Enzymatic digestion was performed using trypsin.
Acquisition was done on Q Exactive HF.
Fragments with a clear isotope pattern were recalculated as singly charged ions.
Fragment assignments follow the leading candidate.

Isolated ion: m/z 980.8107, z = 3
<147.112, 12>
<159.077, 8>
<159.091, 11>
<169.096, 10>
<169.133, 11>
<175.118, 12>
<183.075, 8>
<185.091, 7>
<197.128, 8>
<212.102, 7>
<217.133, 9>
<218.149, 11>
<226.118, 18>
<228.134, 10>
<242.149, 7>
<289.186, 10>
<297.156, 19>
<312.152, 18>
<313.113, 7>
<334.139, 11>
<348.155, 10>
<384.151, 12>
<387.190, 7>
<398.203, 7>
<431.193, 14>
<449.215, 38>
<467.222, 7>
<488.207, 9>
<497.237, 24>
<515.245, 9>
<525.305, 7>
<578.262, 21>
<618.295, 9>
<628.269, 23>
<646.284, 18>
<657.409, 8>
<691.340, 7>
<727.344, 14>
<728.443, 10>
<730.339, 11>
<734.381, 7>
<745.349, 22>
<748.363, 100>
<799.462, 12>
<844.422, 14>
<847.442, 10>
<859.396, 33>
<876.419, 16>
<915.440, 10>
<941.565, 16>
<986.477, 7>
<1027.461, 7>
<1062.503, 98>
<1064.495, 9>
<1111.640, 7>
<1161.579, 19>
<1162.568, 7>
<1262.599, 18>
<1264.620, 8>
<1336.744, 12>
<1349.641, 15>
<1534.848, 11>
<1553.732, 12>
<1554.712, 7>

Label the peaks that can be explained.
mz,ion
147.11,y1 +K
218.15,y2 +A
289.19,y3 +A
449.22,y4 +C[+57.0215]
578.26,y5 +E
691.34,y6 +L
748.36,y7 +G
876.42,y8 +Q
1062.50,y9 +W
1161.58,y10 +V
1262.60,y11 +T
1349.64,y12 +S
1553.73,y14 +GF
159.08,b2 +SA
387.19,b4 +LD
515.25,b6 +GA
646.28,b7 +M
745.35,b8 +V
844.42,b9 +V
859.40,y8-NH3
497.24,b6-H2O
628.27,b7-H2O
727.34,b8-H2O
228.13,int VQ
242.15,int VAA
159.09,imm. W

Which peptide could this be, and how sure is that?
* SALDGAMVVAASSVQGFSTVWQGLEC[+57.0215]AAK | high, 99%

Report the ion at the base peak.
Identity of m/z 748.363: y7 - the last 7 residues (GLECAAK), charge 1+.